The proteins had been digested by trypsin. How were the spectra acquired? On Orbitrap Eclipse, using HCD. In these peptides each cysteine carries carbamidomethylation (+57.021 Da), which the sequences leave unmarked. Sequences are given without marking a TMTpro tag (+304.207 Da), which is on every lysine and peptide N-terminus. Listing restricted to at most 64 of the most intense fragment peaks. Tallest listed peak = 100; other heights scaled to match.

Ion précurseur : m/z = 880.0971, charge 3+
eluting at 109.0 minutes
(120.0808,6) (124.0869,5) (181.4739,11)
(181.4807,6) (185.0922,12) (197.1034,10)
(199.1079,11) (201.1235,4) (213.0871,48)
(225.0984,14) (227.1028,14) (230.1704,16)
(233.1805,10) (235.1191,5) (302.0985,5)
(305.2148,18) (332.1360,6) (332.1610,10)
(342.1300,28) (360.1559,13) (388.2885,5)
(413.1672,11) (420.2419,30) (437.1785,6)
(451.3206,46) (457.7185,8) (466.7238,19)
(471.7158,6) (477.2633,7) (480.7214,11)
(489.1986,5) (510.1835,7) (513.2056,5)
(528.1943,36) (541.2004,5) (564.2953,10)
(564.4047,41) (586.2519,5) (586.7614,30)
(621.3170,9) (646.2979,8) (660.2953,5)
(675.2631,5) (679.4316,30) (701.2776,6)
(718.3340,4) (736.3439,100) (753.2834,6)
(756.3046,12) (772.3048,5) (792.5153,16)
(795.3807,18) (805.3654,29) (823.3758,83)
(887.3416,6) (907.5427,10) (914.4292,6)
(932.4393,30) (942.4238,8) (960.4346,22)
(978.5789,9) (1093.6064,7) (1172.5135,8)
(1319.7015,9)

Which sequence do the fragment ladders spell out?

The neutral mass calculated from the precursor m/z 880.0971 and charge 3+ is 2637.269 Da.

y series | from C-terminus | start H2O + H+ (19.018):
y1 451.3206: +432.3028 = K(+304.21)
y2 564.4047: +113.0841 = L/I
y3 679.4316: +115.0269 = D
y4 792.5153: +113.0837 = L/I
y5 907.5427: +115.0274 = D
y6 978.5789: +71.0362 = A
y7 1093.6064: +115.0275 = D
y9 1319.7015: +226.0951 = a gap, perhaps E + P
From the final y ion to the full peptide (MH+): 1318.58 = a stretch that the mass alone does not identify

b ladder as read from the N-terminus, with a proton (1.007) as the base:
b1 420.2419: +419.2346 = D with the terminal +304.21
b2 477.2633: +57.0214 = G
b3 564.2953: +87.0320 = S
b4 621.3170: +57.0217 = G
b5 736.3439: +115.0269 = D
b6 823.3758: +87.0319 = S
b7 960.4346: +137.0588 = H
b9 1172.5135: +212.0789 = a gap, perhaps D + P

b 1172.5135 plus y 1319.7015 differs from the neutral mass plus two protons by 147.07 = F

Result: DGSGDSH<gap 212.0789>F<gap 226.0951>DADLDLK, incomplete where a mass is shown. L stands for leucine or isoleucine, which have the same mass.

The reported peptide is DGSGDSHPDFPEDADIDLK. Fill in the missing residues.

212.0789: PD, 212.080 by calculation
226.0951: PE, 226.095 by calculation
Its calculated mass is 2637.269 Da, and the precursor gives 2637.269.

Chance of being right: 0.99
Ions assigned: 451.32 is y1; 564.40 is y2; 679.43 is y3; 792.52 is y4; 907.54 is y5; 978.58 is y6; 1093.61 is y7; 1319.70 is y9; 420.24 is b1; 477.26 is b2; 564.30 is b3; 621.32 is b4; 736.34 is b5; 823.38 is b6; 960.43 is b7; 480.72 is b7²⁺; 1172.51 is b9; 586.76 is b9²⁺; 660.30 is b10²⁺; 718.33 is b5-H2O; 805.37 is b6-H2O; 942.42 is b7-H2O; 471.72 is b7-H2O²⁺; 795.38 is a6; 932.44 is a7; 185.09 is internal PD-CO; 197.10 is internal SH-CO; 199.11 is internal PE-CO; 213.09 is internal PD; 225.10 is internal SH; 227.10 is internal PE; 235.12 is internal HP; 302.10 is internal DAD; 342.13 is internal PED; 360.16 is internal PDF; 413.17 is internal PEDA; 437.18 is internal DSHP; 489.20 is internal DFPE; 528.19 is internal PEDAD; 586.25 is internal PDFPE; 701.28 is internal PDFPED; 120.08 is immonium F; 305.21 is intact tag